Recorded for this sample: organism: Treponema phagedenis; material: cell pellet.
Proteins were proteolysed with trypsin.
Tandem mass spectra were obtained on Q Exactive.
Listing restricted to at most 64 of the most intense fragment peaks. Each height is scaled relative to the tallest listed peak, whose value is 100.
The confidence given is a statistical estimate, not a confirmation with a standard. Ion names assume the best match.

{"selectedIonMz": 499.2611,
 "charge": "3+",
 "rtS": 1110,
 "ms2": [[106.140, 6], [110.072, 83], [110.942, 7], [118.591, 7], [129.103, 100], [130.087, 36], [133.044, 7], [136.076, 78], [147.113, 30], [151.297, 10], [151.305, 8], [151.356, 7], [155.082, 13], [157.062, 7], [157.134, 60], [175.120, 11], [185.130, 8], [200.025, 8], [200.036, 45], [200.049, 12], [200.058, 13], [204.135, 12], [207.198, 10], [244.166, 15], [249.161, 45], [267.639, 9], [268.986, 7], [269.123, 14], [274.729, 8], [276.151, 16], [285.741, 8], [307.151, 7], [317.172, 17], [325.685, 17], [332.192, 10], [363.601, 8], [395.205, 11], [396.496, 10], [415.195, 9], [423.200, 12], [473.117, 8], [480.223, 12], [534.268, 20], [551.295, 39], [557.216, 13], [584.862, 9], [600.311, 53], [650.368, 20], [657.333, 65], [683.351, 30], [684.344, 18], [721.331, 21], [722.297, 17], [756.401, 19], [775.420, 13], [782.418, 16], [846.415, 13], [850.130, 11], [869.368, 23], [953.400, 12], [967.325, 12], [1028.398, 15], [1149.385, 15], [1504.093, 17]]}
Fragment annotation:
110.072 H immonium
129.103 y1-H2O
130.087 y1-NH3
147.113 y1
204.135 y2
267.639 b5-NH3(2+)
269.123 int. GPN
276.151 b5(2+)
317.172 b6-NH3(2+)
325.685 b6(2+)
332.192 y4
415.195 y9-NH3(2+)
423.200 int. GEVH
534.268 b5-NH3
551.295 b5
600.311 y7
650.368 b6
683.351 y8-CH4SO
684.344 y14(2+)
782.418 y9-CH4SO
846.415 y9
Leading candidate: KGEVHVVM[Oxidation]GPNGAGK
Posterior probability: 99%
Calculated mass: 1494.7613 Da
Share of listed intensity explained: 44%
Bond coverage: 7 of 14
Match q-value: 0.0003
Observed mass: 1494.761 Da
Order not shown by the fragments: G2-H5, V7-M8, G9-N11, G12-A13